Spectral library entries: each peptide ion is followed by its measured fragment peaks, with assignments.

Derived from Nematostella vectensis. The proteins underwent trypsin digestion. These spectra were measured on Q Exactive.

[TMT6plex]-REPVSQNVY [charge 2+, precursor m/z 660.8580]
101.071	3	immonium Q
133.043	6	?
136.075	7	immonium Y
182.080	7	y1
186.123	8	int NV-CO
214.118	4	int NV
216.097	5	int SQ
230.169	6	cleaved tag
281.148	3	y2
333.709	4	?
342.222	9	?
344.248	4	?
356.219	4	b4 2+
376.274	5	?
386.270	5	b1
399.736	4	b5 2+
408.249	4	?
449.767	16	?
485.286	4	?
489.358	4	?
515.311	5	b2
579.325	6	?
683.437	4	a4
694.406	9	b4-NH3
711.432	3	b4
780.452	4	b5-H2O
798.465	3	b5
898.527	4	a6
908.511	5	b6-H2O
926.522	32	b6
959.576	4	?
995.554	8	?
1012.570	35	a7
1023.538	13	b7-NH3
1040.564	100	b7
1094.611	5	?
1111.637	27	a8
1139.632	11	b8
1163.592	6	?
1303.680	9	?
Confidence in the match: near certain, 99%